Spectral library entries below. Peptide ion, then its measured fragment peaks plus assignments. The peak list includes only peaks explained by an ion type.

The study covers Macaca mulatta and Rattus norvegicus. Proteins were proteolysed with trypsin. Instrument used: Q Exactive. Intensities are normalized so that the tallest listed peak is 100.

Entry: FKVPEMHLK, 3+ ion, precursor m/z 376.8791
84.04 8 imm(E-H2O)
84.08 57 imm(K-NH3)
86.10 43 imm(L/I)
102.06 6 imm(E)
104.05 8 imm(M)
110.07 20 imm(H)
120.08 68 imm(F)
129.10 100 y1-H2O+
130.09 15 y1-NH3+
147.11 18 y1+
260.20 6 y2+
276.17 8 b2+
375.24 7 b3+
397.26 7 y3+
495.20 5 int. PEMH
528.29 9 y4+
657.34 6 y5+
754.39 17 y6+
ID confidence: 99%

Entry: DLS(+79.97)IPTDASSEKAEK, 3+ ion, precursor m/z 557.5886
129.10 62 y1-H2O+
130.09 10 y1-NH3+
147.11 14 y1+
171.11 17 int. PT-CO
181.10 3 int. PT-H2O
199.11 14 int. PT
201.12 100 a2+
229.12 16 b2+
258.14 9 y2-H2O+
276.15 7 y2+
296.12 5 int. PTD-H2O
298.14 51 b3-H3PO4+
314.13 20 int. PTD
347.19 9 y3+
385.17 6 int. PTDA
396.12 10 b3+
411.22 11 b4-H3PO4+
425.22 3 y8++
475.29 9 y4+
533.26 14 y10++
572.77 11 y11-H2O++
581.78 93 y11++
604.33 6 y5+
638.33 3 y12++
672.84 7 y13-H3PO4++
691.36 12 y6+
760.38 3 y7-H2O+
778.39 25 y7+
849.43 15 y8+
964.46 35 y9+
1047.48 3 y10-H2O+
1065.50 25 y10+
1162.56 16 y11+
ID confidence: 99%

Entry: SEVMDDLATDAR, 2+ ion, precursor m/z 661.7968
102.06 14 imm(E)
104.05 9 imm(M)
175.12 24 y1+
187.07 5 int. DA
189.09 35 a2+
203.12 13 int. VM-CO
217.08 100 b2+
231.11 5 int. VM
246.16 42 y2+
316.15 30 b3+
346.14 6 int. VMD
361.18 6 y3+
362.10 6 int. MDD
462.23 12 y4+
533.27 29 y5+
646.35 26 y6+
761.38 27 y7+
876.40 52 y8+
1007.44 57 y9+
1106.51 22 y10+
ID confidence: 99%

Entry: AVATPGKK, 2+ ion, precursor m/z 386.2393
70.07 10 imm(P)
72.08 43 imm(V)
84.08 19 imm(K-NH3)
129.10 28 y1-H2O+
130.09 5 y1-NH3+
143.12 100 a2+
145.10 2 int. AT-CO
147.11 7 y1+
171.11 41 b2+
173.09 6 int. AT
186.12 7 int. GK
215.14 1 y4++
242.15 6 b3+
275.21 4 y2+
283.18 17 int. PGK
301.19 4 y6++
332.23 2 y3+
411.27 1 y4-H2O+
429.28 49 y4+
530.33 12 y5+
583.35 17 y6-H2O+
601.36 39 y6+
ID confidence: 99%